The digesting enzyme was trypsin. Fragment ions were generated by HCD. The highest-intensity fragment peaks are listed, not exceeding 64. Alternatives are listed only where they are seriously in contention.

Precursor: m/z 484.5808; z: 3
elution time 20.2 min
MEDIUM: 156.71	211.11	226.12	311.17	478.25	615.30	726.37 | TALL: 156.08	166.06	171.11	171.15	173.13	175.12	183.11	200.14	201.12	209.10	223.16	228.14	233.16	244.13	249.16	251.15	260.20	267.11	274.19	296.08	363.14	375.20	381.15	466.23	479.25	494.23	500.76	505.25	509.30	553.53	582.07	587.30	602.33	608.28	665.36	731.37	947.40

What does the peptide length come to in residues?
12 residues.

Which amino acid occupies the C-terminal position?
Lysine, i.e. K.

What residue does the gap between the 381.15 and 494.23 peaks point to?
Peak-to-peak difference 113.08; matches leucine or isoleucine (L/I), residue mass 113.08.

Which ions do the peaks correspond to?
y2-NH3 at 244.13; b2 at 267.11; b3-H2O at 363.14; y3 at 375.20; b3 at 381.15; b4 at 494.23; y5 at 602.33; b5 at 608.28; parent++ at 726.37; y6 at 731.37

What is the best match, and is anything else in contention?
{"HENINIENINNK": 0.99}

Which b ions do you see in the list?
b2, b3, b4 and b5.

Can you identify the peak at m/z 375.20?
m/z 375.20: y3, the last 3 residues (NNK), charge 1+.

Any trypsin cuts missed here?
The peptide contains none.